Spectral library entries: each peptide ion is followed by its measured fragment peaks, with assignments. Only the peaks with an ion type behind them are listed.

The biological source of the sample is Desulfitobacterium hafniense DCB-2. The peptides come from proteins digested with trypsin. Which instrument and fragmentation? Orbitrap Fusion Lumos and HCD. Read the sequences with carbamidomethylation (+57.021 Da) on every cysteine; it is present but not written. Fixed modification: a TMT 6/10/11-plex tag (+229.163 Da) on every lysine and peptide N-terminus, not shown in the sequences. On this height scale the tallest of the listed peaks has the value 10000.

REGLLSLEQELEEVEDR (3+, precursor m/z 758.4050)
[175.121, 10000] = y1
[230.172, 6133] = whole tag
[243.136, 1940] = internal LE
[290.149, 4668] = y2
[399.760, 2045] = b5++
[443.276, 5649] = b6++
[518.262, 3984] = y4
[564.341, 4705] = b8++
[628.370, 4082] = b9++
[647.305, 4431] = y5
[668.399, 3647] = b4-NH3
[692.892, 4390] = b10++
[776.348, 5352] = y6
[781.485, 2312] = b5-NH3
[867.532, 1835] = b6-H2O
[868.520, 2417] = b6-NH3
[885.544, 2812] = b6
[889.434, 5205] = y7
[1018.477, 4087] = y8
[1099.677, 2791] = a8
[1127.673, 2744] = b8
[1129.513, 2214] = y9-NH3
[1146.537, 2925] = y9
[1275.579, 2122] = y10
P(correct): 99%